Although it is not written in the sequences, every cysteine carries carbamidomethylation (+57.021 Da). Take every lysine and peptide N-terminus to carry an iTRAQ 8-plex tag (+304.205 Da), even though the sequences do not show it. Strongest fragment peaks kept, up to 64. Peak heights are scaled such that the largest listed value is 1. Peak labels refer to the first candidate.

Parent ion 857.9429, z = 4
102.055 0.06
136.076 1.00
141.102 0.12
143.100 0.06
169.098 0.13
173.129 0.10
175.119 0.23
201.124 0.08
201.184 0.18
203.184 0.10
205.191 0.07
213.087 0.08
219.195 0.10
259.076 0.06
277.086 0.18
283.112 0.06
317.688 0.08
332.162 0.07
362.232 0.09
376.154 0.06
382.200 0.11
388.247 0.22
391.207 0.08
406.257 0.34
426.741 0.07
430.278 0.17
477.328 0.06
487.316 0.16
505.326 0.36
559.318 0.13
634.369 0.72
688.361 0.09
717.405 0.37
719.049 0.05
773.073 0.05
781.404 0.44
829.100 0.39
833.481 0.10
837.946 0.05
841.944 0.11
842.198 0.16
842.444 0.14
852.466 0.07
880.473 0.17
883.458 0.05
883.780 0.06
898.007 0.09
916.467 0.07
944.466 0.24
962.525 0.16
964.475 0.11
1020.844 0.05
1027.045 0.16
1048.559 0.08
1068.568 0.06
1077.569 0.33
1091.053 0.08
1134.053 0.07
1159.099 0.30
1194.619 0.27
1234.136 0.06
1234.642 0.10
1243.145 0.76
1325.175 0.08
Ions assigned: y1+ +R = 175.12, y4+ +LAA = 430.28, y5+ +E = 559.32, y6+ +E = 688.36, y8+ +FE = 964.48, y11++ +LKR = 833.48, y12++ +E = 898.01, y13++ +E = 962.53, y14++ +E = 1027.05, y15++ +T = 1077.57, y16++ +Y = 1159.10, y16+++ = 773.07, y17++ +A = 1194.62, y18++ +P = 1243.15, y18+++ = 829.10, y19+++ +Y = 883.46, b1+ +T = 406.26, b2+ +V = 505.33, b3+ +E = 634.37, b4+ +M(ox) = 781.40, b5+ +Y = 944.47, y15-H2O++ = 1068.57, y18-H2O++ = 1234.14, y18-NH3++ = 1234.64, b2-H2O+ = 487.32, b4-CH4SO+ = 717.41, b5-CH4SO+ = 880.47, b7-CH4SO+ = 1048.56, a2+ = 477.33, a5+ = 916.47, parent-CH4SO++++ = 841.94, int(PA-CO) = 141.10, int(PA) = 169.10, int(EM(ox)-H2O) = 259.08, int(EM(ox)) = 277.09, int(YPA) = 332.16, int(VEM(ox)) = 376.15, imm(E) = 102.06, imm(Y) = 136.08, parent-CH4SO++++ 13C = 842.20, parent-CH4SO++++ 13C2 = 842.44, y19+++ 13C = 883.78
Sequence: TVEM(ox)YPAYTEEELKRFEEELAAR
Match confidence: 0.99
Other possibilities: n/a
Chemical formula: C138[13C]14H238N36[15N]2O49S | Monoisotopic mass: 3427.7431 Da | Precursor error: -0.2 ppm | Matched intensity: 82% | Backbone bonds with an ion: 17 of 22 | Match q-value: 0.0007 | Residues whose order the peaks leave open: L13-R15, F16-E17, L20-A22

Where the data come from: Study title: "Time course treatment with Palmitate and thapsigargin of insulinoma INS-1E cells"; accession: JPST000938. The sample originates from Rattus rattus. Recorded for this sample: material: INS-1E insulinoma cells; strain: INS-1E. The digest was prepared with trypsin. Fragment spectra were generated by HCD and measured on LTQ Orbitrap Velos.